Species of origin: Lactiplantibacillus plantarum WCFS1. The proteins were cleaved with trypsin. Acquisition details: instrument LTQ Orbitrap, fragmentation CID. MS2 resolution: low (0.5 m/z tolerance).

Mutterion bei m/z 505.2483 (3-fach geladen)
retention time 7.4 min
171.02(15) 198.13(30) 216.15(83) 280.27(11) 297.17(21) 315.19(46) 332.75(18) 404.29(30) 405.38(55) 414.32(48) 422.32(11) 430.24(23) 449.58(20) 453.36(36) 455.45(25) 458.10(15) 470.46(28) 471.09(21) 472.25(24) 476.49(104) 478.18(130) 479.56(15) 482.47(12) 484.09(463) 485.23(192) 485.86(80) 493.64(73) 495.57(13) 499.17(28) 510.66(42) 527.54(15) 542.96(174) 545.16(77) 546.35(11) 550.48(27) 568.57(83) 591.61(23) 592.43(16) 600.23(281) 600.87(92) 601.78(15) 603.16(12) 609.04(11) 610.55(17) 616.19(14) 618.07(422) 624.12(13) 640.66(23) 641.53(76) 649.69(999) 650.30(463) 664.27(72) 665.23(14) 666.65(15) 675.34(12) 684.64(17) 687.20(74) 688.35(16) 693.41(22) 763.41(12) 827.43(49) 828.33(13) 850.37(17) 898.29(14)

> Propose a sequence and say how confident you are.
SKVDDAAYNKQM(ox)K, firm, 99%

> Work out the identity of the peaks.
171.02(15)[unassigned] 198.13(30)[b2-18] 216.15(83)[b2] 280.27(11)[unassigned] 297.17(21)[b3-18] 315.19(46)[b3] 332.75(18)[unassigned] 404.29(30)[unassigned] 405.38(55)[unassigned] 414.32(48)[y6^2] 422.32(11)[unassigned] 430.24(23)[b4] 449.58(20)[unassigned] 453.36(36)[unassigned] 455.45(25)[unassigned] 458.10(15)[unassigned] 470.46(28)[unassigned] 471.09(21)[unassigned] 472.25(24)[unassigned] 476.49(104)[y12^3 or y8-18^2] 478.18(130)[unassigned] 479.56(15)[unassigned] 482.47(12)[unassigned] 484.09(463)[unassigned] 485.23(192)[unassigned] 485.86(80)[unassigned] 493.64(73)[unassigned] 495.57(13)[unassigned] 499.17(28)[unassigned] 510.66(42)[unassigned] 527.54(15)[unassigned] 542.96(174)[y9^2] 545.16(77)[b5] 546.35(11)[b5+i] 550.48(27)[unassigned] 568.57(83)[unassigned] 591.61(23)[unassigned] 592.43(16)[unassigned] 600.23(281)[y10^2] 600.87(92)[unassigned] 601.78(15)[unassigned] 603.16(12)[unassigned] 609.04(11)[unassigned] 610.55(17)[unassigned] 616.19(14)[unassigned] 618.07(422)[unassigned] 624.12(13)[unassigned] 640.66(23)[unassigned] 641.53(76)[unassigned] 649.69(999)[y11^2] 650.30(463)[unassigned] 664.27(72)[y5] 665.23(14)[y5+i] 666.65(15)[unassigned] 675.34(12)[unassigned] 684.64(17)[unassigned] 687.20(74)[b7] 688.35(16)[b7+i] 693.41(22)[unassigned] 763.41(12)[unassigned] 827.43(49)[y6] 828.33(13)[y6+i] 850.37(17)[unassigned] 898.29(14)[unassigned]

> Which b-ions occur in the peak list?
b2, b3, b4, b5 and b7.